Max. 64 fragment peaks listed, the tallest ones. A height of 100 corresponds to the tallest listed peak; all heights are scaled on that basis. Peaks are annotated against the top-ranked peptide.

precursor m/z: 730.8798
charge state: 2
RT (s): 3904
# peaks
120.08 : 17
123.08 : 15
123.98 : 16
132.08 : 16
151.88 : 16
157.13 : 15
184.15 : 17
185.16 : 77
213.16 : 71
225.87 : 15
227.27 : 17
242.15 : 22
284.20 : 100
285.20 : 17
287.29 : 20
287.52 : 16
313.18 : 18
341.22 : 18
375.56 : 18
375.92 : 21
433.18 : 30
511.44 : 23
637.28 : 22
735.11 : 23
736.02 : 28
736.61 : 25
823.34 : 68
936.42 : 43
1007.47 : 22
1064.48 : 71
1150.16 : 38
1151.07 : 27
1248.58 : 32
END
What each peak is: y3+ at 433.18, y5+ at 637.28, y7+ at 823.34, y8+ at 936.42, y9+ at 1007.47, y10+ at 1064.48, y12+ at 1248.58, b2+ at 213.16, b3+ at 284.20, a2+ at 185.16, int. ALG at 242.15, int. VALG at 341.22, F immonium at 120.08
Rank 1: LVALGAIGEGFHNY
Est. probability: 0.99
Theoretical neutral mass: 1459.7460 Da; Mass error: -0.6 ppm; Share of listed intensity explained: 60%; Taxon: Homo sapiens; Precursor neutral mass: 1459.745 Da

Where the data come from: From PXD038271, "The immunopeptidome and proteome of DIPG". The sample was sourced from Homo sapiens. Sample conditions: strain: SU-DIPG27; material: cultured cells; health: diffuse intrinsic pontine glioma; medium: tumor stem medium; extract: HLA-A2 peptide pull-down (BB7.2); method: Q Exactive Plus, nanoLC-MS/MS DDA. No protease step here; the peptides were measured undigested. The fragmentation method was HCD.